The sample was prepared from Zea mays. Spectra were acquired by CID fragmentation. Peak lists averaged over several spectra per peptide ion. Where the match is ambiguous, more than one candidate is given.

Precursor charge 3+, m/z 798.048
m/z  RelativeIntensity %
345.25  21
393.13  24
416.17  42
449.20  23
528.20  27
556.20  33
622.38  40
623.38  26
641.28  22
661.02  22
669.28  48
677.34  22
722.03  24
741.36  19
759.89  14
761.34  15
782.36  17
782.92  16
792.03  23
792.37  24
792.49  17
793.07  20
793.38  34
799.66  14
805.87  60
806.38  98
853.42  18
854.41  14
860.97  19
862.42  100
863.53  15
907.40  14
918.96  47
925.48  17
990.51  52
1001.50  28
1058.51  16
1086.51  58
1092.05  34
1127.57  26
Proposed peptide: GYGDYLIEEEEGLNDHNVVVK
Match probability: 90%
Chemical formula: C105H158N26O38
Fragment annotation: y15++ = 862.42, y14++ isotope = 806.38, y14++ = 805.87, y19++ = 1086.51, b6 = 669.28, y16++ = 918.96, b5 = 556.20, a5 = 528.20, precursor-H2O+++ isotope = 792.37, b4 = 393.13, internal GDYL = 449.20, precursor-H2O+++ = 792.03, a6 = 641.28, y3 = 345.25, y13++ = 741.36, y15-H2O++ = 853.42, b7 = 782.36